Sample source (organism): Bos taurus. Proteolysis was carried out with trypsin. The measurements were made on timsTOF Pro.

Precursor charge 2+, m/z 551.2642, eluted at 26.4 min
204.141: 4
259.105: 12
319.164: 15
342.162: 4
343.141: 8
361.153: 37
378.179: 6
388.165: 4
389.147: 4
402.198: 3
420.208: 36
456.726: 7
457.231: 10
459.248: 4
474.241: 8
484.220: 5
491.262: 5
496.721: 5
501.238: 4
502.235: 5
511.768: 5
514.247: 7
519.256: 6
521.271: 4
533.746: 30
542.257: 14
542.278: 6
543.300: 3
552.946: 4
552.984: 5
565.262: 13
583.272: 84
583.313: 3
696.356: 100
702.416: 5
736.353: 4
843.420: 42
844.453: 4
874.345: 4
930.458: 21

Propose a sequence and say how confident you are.
* GNSFLYTN[Deamidated]GK, probability 95%

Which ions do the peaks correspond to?
696.356 y6, 583.272 y5, 843.420 y7, 420.208 y4, 930.458 y8, 319.164 y3, 542.257 precursor-18(2+), 565.262 y5-18, 259.105 b3, 456.726 y8-18(2+), 514.247 y9-17(2+), 519.256 b5, 502.235 b5-17, 491.262 a5, 389.147 b4-17, 388.165 b4-18, 402.198 y4-18

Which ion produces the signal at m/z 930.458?
Peak m/z 930.458 -> y8: the last 8 residues (SFLYTNGK), charge 1+.

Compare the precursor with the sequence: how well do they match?
Calculated m/z: 551.2642; error: 0.0 ppm.